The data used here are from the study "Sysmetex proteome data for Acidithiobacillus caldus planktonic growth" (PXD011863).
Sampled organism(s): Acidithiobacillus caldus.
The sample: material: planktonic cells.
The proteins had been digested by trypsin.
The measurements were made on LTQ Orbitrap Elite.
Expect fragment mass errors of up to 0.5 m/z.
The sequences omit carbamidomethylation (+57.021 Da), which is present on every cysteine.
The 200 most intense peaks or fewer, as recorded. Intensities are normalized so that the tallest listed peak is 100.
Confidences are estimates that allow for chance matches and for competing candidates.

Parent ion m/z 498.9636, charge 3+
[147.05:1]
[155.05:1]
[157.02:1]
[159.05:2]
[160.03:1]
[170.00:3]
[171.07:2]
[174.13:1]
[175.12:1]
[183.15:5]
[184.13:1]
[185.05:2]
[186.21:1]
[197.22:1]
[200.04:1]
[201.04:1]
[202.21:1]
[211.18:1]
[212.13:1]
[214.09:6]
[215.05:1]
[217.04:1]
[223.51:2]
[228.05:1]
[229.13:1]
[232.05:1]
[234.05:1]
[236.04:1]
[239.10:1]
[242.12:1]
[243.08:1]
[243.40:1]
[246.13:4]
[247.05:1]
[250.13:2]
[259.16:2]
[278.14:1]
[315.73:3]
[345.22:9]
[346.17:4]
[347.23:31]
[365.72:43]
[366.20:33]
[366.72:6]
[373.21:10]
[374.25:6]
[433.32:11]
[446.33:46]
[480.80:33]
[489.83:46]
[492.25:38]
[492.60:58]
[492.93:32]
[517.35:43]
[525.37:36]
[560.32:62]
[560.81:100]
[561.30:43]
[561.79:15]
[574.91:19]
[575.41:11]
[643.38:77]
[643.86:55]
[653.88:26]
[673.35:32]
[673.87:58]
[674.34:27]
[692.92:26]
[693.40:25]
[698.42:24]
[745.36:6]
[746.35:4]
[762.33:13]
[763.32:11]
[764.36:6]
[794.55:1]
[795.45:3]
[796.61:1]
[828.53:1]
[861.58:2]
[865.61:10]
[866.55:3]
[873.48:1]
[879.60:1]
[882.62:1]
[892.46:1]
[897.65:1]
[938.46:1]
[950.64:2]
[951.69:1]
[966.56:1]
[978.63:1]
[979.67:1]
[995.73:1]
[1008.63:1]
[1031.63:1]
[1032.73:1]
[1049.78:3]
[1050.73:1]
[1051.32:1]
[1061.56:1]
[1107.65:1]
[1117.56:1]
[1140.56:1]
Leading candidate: VGAVRPSPTLAVTAR
P(correct): 0.99
Modified residues: none; Calculated monoisotopic mass: 1493.8678 Da; Bonds covered: 7 of 14; Protein match: Aminotransferase (BAE27_15645, A0A1E7Z0V2); Species: Acidithiobacillus caldus; Precursor neutral mass: 1493.869 Da
Peak identities:
246.13,y2 +AR
347.23,y3 +T
446.33,y4 +V
517.35,y5 +A
259.16,y5^2
315.73,y6^2 +L
366.20,y7^2 +T
698.42,y14^2
865.61,b9
433.32,b9^2
489.83,b10^2 +L
1049.78,b11 +A
525.37,b11^2
574.91,b12^2 +V
480.80,b10-H2O^2
492.93,precursor-H2O^3
866.55,b9+i
1050.73,b11+i